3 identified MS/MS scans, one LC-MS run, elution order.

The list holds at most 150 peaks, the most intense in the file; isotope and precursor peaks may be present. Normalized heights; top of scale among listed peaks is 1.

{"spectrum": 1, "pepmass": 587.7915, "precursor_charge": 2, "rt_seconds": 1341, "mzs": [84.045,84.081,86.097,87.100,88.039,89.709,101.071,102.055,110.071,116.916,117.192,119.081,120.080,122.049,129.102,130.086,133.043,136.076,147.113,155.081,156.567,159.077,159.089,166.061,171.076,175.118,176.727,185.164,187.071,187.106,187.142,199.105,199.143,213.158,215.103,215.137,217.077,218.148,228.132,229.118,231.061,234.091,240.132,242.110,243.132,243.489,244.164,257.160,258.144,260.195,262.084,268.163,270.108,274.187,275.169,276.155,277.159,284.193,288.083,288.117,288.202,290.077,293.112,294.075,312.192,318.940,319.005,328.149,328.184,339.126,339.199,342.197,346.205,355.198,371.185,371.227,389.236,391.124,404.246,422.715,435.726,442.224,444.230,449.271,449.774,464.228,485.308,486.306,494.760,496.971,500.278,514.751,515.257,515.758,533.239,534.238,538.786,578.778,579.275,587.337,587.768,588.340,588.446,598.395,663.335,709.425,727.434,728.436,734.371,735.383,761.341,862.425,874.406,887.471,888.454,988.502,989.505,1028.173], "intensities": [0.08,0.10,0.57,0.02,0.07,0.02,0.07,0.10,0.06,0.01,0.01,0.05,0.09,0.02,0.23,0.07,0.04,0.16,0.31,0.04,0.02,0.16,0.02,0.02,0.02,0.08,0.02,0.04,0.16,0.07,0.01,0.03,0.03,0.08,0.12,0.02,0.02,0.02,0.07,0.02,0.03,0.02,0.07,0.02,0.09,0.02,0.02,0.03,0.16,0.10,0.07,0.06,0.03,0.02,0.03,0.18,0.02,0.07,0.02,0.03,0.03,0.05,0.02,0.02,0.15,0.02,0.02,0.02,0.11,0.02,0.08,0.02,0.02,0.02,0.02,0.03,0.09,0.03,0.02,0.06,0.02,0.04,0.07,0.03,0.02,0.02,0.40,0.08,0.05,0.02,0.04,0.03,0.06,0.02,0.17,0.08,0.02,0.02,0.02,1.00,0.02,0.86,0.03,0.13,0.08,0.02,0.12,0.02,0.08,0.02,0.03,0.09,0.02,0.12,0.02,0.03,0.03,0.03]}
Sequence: DATC(+57.02)ELPLQK [almost certain]
Precursor error: -1.3 ppm; Intensity explained: 38%; Cleavages seen: 7 of 9
Labelled peaks:
mz,ion
147.113,y1+
275.169,y2+
485.308,y4+
598.395,y5+
727.434,y6+
887.471,y7+
444.230,y7++
988.502,y8+
494.760,y8++
187.071,b2+
288.117,b3+
129.102,y1-H2O+
130.086,y1-NH3+
257.160,y2-H2O+
258.144,y2-NH3+
371.227,y3-NH3+
709.425,y6-H2O+
435.726,y7-NH3++
270.108,b3-H2O+
88.039,a1+
159.077,a2+
578.778,precursor-H2O++
84.045,E-H2O immonium
84.081,K-NH3 immonium
86.097,L/I immonium
101.071,Q immonium
102.055,E immonium
133.043,C(cam) immonium
87.100,L/I immonium 13C
486.306,y4+ 13C
579.275,precursor-H2O++ 13C
728.436,y6+ 13C
989.505,y8+ 13C

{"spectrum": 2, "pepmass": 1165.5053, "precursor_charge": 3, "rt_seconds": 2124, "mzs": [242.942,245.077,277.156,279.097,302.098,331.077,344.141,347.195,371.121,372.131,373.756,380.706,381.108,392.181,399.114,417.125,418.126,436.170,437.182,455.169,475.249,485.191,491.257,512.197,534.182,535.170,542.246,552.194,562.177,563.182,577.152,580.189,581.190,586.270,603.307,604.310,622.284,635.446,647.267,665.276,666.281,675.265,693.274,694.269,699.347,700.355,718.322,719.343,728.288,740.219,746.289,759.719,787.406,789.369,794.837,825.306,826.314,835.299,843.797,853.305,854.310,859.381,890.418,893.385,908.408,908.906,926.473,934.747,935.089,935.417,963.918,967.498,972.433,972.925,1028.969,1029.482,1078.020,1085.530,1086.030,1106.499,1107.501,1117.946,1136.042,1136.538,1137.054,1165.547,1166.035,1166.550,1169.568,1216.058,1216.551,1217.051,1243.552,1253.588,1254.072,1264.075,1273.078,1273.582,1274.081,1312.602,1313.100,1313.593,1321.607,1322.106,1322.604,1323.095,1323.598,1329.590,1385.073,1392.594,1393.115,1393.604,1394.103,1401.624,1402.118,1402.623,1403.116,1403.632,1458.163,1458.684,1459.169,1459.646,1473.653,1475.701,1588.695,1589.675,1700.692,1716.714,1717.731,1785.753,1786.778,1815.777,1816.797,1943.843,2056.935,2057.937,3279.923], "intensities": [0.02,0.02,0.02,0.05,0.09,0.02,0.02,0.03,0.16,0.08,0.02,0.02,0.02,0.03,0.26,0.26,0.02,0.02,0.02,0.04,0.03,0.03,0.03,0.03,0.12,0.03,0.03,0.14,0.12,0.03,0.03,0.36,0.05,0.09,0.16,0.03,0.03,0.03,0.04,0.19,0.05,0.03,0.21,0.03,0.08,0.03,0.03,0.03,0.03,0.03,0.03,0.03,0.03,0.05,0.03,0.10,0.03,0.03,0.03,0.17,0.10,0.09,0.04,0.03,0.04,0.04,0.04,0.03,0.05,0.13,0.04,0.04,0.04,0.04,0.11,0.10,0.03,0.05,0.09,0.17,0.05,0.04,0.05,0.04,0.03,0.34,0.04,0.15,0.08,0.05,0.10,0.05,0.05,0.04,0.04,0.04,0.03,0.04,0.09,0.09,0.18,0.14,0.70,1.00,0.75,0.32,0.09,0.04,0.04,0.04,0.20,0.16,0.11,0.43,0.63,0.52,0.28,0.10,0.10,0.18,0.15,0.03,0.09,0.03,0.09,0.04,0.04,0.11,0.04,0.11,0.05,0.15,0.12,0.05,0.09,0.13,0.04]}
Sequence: N(+0.98)GEDYIC(+57.02)PNC(+57.02)TILQVQDETHSETADQQEAK [almost certain]
Precursor error: +1.6 ppm; Intensity explained: 73%; Cleavages seen: 22 of 29
Labelled peaks:
mz,ion
347.195,y3+
475.249,y4+
603.307,y5+
789.369,y7+
890.418,y8+
1106.499,y10+
1243.552,y11+
622.284,y11++
1473.653,y13+
1588.695,y14+
794.837,y14++
1716.714,y15+
1815.777,y16+
908.408,y16++
1943.843,y17+
972.433,y17++
2056.935,y18+
1028.969,y18++
1085.530,y19++
1136.042,y20++
1216.058,y21++
1273.078,y22++
1321.607,y23++
1401.624,y24++
1458.163,y25++
302.098,b3+
417.125,b4+
580.189,b5+
693.274,b6+
853.305,b7+
963.918,y17-NH3++
1264.075,y22-H2O++
1312.602,y23-H2O++
1313.100,y23-NH3++
1392.594,y24-H2O++
1393.115,y24-NH3++
399.114,b4-H2O+
562.177,b5-H2O+
675.265,b6-H2O+
835.299,b7-H2O+
552.194,a5+
665.276,a6+
825.306,a7+
245.077,int(ED)
277.156,int(YI)
279.097,int(DY)
392.181,int(DYI)
437.182,int(YIC(+57.02))
586.270,int(PNC(+57.02)TI)
699.347,int(PNC(+57.02)TIL)
418.126,b4+ 13C
563.182,b5-H2O+ 13C
581.190,b5+ 13C
604.310,y5+ 13C
666.281,a6+ 13C
700.355,int(PNC(+57.02)TIL) 13C
826.314,a7+ 13C
854.310,b7+ 13C
908.906,y16++ 13C
1086.030,y19++ 13C
1107.501,y10+ 13C
1136.538,y20++ 13C
1216.551,y21++ 13C
1217.051,y21++ 13C2
1273.582,y22++ 13C
1274.081,y22++ 13C2
1313.593,y23-NH3++ 13C
1322.106,y23++ 13C
1322.604,y23++ 13C2
1323.095,y23++ 13C3
1402.118,y24++ 13C
1402.623,y24++ 13C2
1403.116,y24++ 13C3
1717.731,y15+ 13C
2057.937,y18+ 13C

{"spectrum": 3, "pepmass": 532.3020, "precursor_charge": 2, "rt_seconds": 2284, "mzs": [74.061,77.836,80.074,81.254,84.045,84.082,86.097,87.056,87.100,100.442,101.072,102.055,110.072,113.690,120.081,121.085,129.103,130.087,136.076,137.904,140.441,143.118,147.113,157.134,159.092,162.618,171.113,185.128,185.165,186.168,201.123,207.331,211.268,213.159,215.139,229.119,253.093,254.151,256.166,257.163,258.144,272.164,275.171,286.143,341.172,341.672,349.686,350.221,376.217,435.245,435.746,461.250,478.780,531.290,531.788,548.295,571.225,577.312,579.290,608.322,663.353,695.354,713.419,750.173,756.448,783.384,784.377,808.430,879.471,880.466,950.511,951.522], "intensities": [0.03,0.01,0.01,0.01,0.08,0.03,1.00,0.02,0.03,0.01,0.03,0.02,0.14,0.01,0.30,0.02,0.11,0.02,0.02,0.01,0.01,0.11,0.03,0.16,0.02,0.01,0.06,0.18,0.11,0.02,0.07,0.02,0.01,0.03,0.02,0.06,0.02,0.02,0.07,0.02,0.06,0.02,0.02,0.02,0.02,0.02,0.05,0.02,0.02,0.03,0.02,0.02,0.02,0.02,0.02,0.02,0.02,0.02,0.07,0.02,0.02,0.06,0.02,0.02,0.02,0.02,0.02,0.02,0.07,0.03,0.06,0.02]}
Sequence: IAALSFWQK [almost certain]
Precursor error: +3.0 ppm; Intensity explained: 65%; Cleavages seen: 8 of 8
Labelled peaks:
mz,ion
147.113,y1+
275.171,y2+
461.250,y3+
608.322,y4+
695.354,y5+
808.430,y6+
879.471,y7+
950.511,y8+
185.128,b2+
256.166,b3+
129.103,y1-H2O+
130.087,y1-NH3+
257.163,y2-H2O+
258.144,y2-NH3+
157.134,a2+
201.123,int(LS)
84.045,Q-NH3 immonium
84.082,K-NH3 immonium
86.097,L/I immonium
101.072,Q immonium
120.081,F immonium
159.092,W immonium
87.100,L/I immonium 13C
121.085,F immonium 13C
951.522,y8+ 13C

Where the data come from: Source species: Homo sapiens. Peptide fragmentation: HCD.